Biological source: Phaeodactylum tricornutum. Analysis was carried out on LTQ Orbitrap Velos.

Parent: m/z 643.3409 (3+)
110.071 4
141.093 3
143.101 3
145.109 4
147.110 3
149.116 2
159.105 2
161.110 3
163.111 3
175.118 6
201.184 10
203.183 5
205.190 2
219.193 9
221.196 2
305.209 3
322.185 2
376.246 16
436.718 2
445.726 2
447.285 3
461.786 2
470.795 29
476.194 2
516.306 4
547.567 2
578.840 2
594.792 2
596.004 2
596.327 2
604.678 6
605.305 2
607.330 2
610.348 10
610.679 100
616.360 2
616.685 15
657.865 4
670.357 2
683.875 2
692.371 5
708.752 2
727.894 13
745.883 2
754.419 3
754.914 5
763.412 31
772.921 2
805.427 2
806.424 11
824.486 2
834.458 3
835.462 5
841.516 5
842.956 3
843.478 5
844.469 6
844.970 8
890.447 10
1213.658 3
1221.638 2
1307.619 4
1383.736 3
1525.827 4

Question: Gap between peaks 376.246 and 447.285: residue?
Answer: For a gap of 71.039, the match is alanine (A), with residue mass 71.037.

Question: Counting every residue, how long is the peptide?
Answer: It has 12 residues.

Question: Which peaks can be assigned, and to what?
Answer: 175.118: y1; 322.185: y2; 841.516: y4; 470.795: y5++; 578.840: y7++; 657.865: y9++; 376.246: b1; 447.285: b2; 824.486: y4-NH3; 461.786: y5-H2O++; 1383.736: y10-H3PO4; 692.371: y10-H3PO4++; 727.894: y11-H3PO4++; 516.306: b3-H3PO4; 890.447: b7-H3PO4; 754.914: b10-H3PO4++; 610.679: precursor-H3PO4+++; 305.209: intact tag

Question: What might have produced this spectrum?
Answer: {"[iTRAQ8plex]-AAS[Phospho]TGTDVSK[iTRAQ8plex]FR": "95%"}

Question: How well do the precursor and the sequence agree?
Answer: Calculation gives m/z 643.3415, hence an error of -0.9 ppm.

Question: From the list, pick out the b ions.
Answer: b1 and b2.

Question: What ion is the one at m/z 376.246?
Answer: m/z 376.246 = b1; the first residue (A), charge 1+.

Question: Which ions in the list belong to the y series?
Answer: y1, y2, y4, y5, y7 and y9.